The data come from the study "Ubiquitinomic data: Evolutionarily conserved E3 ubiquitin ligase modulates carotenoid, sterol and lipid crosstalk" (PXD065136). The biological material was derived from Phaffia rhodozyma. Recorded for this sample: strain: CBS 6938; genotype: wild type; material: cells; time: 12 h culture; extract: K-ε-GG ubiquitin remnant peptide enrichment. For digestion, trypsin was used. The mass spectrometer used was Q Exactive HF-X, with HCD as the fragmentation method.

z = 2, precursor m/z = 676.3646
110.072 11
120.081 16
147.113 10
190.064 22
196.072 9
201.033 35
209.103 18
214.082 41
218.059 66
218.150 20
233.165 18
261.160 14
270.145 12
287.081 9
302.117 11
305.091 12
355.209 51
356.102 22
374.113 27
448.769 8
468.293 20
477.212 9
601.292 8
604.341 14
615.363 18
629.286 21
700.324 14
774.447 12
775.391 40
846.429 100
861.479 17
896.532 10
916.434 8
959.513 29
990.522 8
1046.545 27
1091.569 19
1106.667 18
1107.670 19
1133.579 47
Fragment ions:
604.34	y6
774.45	y8
861.48	y9
990.52	y10
1091.57	y11
261.16	b2
233.17	a2
120.08	immonium F
Putative peptide: LFTESGISVATAR 90%
PTMs: none
Chemical formula: C59H98N16O20
Monoisotopic mass: 1350.7143 Da
Mass error: +0.2 ppm
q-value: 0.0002
Protein match: FOG: RRM domain (A0A0F7SM49)
Organism: Phaffia rhodozyma
Probable co-eluting peptide: GC(+57.02)SSIAC(+57.02)FLHAK (2+, m/z 675.82): y1 147.11, b2 218.06, y2 218.15, b3 305.09, y3 355.21, y4 468.29, y5 615.36, y6 775.39, y7 846.43, y8 959.51, y9 1046.55, y10 1133.58